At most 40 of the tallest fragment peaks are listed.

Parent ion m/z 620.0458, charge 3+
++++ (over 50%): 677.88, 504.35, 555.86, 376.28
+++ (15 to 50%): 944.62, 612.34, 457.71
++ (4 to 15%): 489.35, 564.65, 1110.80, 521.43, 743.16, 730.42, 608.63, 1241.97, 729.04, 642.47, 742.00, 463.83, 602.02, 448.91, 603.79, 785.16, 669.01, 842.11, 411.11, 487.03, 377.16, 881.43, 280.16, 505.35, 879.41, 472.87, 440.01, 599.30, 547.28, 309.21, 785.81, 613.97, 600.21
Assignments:
376.28	y1
504.35	y2
309.21	y3^2
730.42	y4
457.71	y6^2
608.63	y9^2
642.47	b3
944.62	b6
472.87	b6^2
521.43	b7^2
564.65	b8^2
1241.97	b9
677.88	b10^2
742.00	b11^2
448.91	y6-H2O^2
463.83	b6-H2O^2
555.86	b8-H2O^2
612.34	b9-H2O^2
669.01	b10-H2O^2
377.16	y1 iso1
505.35	y2 iso1
Sequences that fit: {"[+229.1629]-WLITSNPSLIQK[+229.1629]": 0.99}
Mods: a TMT 6/10/11-plex tag on the N-terminus and a TMT 6/10/11-plex tag on K12; Chemical formula: C81[13C]8H146N18[15N]2O22; Monoisotopic mass: 1857.1130 Da; Precursor error: +1.4 ppm; Explained intensity: 78%; Bond coverage: 7 of 11; Neutral mass: 1857.116 Da; Residues the ladder does not order: W1-I3, T4-N6

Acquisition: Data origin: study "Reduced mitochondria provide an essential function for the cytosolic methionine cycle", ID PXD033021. The sample was obtained from Paratrimastix pyriformis. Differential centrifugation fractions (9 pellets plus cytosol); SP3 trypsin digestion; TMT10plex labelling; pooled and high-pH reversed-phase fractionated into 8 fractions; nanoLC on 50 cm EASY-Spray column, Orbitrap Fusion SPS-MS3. Conditions of this sample: material: cells; tmt channels: differential centrifugation subcellular fractions (LOPIT). Proteolytic enzyme: trypsin. Instrument and fragmentation method: Orbitrap Fusion, CID. Fragment m/z values are accurate only to about 0.5.